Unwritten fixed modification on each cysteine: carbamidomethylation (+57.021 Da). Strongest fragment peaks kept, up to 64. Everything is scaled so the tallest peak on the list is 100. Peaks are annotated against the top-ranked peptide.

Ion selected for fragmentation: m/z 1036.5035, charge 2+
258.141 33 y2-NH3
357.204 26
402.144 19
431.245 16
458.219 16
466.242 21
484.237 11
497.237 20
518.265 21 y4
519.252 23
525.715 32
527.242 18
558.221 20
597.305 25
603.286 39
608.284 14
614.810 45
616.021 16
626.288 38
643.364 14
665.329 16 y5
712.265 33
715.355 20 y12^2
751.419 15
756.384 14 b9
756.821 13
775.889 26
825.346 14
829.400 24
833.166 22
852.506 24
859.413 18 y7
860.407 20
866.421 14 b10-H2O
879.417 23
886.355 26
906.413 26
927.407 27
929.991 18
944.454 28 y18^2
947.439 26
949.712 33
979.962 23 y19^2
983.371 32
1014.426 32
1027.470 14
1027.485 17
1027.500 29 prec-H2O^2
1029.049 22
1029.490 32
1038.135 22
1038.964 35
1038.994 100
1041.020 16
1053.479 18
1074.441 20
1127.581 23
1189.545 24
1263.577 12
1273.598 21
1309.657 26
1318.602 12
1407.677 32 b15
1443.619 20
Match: LAASGEGGLQELSGHFENQK
Reliability: strong, 90%
Next best: none found
Chemical formula: C88H138N26O32
Error: -2.2 ppm
From protein: Drebrin (DBN1, Q16643)
Taxon: Homo sapiens
Neutral mass: 2070.992 Da
Residues whose order the peaks leave open: A3-G8, Q10-S13, G14-H15, E17-K20

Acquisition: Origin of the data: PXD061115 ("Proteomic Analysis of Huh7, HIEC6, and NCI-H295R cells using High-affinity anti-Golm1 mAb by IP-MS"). Species: Homo sapiens. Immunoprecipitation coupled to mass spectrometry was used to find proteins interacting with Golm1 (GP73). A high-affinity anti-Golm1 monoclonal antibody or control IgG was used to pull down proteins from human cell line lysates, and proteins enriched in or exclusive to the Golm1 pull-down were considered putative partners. The proteins underwent trypsin digestion. What were the spectra measured on? Bruker Daltonics timsTOF series.